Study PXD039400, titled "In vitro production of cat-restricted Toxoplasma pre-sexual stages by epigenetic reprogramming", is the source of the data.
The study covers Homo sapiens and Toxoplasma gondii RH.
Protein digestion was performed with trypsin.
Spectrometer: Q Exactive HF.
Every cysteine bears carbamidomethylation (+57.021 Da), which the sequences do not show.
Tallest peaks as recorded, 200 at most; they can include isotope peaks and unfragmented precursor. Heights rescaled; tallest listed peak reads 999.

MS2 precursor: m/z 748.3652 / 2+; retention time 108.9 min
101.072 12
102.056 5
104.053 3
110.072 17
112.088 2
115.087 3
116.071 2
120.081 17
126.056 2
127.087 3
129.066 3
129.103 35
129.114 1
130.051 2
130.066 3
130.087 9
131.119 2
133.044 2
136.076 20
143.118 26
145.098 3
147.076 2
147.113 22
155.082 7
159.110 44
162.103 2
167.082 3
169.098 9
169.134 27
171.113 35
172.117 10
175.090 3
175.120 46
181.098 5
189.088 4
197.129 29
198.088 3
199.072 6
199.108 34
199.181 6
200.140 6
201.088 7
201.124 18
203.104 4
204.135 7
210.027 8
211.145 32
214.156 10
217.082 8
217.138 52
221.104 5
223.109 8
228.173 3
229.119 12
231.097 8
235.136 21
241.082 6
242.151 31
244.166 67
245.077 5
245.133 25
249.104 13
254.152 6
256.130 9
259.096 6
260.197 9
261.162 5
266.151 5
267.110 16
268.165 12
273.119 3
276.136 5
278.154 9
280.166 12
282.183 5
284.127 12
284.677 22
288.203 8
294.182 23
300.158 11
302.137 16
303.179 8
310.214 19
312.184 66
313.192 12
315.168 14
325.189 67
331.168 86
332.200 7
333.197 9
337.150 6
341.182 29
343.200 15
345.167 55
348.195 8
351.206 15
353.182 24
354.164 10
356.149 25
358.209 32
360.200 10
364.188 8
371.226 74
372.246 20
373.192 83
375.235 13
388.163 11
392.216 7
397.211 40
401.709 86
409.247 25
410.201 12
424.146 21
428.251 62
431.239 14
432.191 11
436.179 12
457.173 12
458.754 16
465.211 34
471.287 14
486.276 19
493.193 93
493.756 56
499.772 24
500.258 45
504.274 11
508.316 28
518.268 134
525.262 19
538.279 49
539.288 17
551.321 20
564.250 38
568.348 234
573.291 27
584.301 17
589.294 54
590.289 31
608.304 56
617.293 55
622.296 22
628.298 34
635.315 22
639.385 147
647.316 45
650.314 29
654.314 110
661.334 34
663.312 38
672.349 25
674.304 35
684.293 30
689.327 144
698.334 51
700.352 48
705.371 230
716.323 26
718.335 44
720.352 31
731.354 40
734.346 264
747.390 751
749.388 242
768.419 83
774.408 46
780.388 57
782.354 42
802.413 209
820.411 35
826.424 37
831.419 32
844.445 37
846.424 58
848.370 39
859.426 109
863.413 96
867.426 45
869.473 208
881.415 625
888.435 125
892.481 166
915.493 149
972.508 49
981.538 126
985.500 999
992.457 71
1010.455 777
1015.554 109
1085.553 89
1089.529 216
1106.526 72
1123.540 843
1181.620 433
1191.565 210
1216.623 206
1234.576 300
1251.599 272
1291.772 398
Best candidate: MLQLEFSESQGAR [secure, 99%]
Mods: none; Elemental formula: C63H102N18O22S; Mass error: +1.4 ppm; Bonds covered: 10 of 12; Protein match: cysteine desulfurase (BN1205_008950, V4Z6Q0); Position in protein: 318-330; Taxon: Toxoplasma gondii
Peak identities:
1123.540 → y10
1010.455 → y9
881.415 → y8
1234.576 → y11-NH3
1251.599 → y11
734.346 → y7
518.268 → y5
863.413 → y8-H2O
493.193 → int(EFSE)
373.192 → b3
1106.526 → y10-NH3
992.457 → y9-H2O
617.293 → y11-H2O^2
217.138 → a2
175.120 → y1
647.316 → y6
500.258 → y5-H2O
831.419 → b7-H2O
245.133 → b2
486.276 → b4
120.081 → imm. F
431.239 → y4
101.072 → imm. Q
303.179 → y3
102.056 → imm. E
273.119 → int(SQG)
104.053 → imm. M
112.088 → imm. R-NH3
129.114 → imm. R
Likely also present: TPLPVPGLEAADQGK, charge 2, m/z 746.91; its peaks: y1 147.113, b2 199.108, y2 204.135, b4 409.247, b5 508.316, y6 589.294, y7 718.335, y10 985.500, y12 1181.620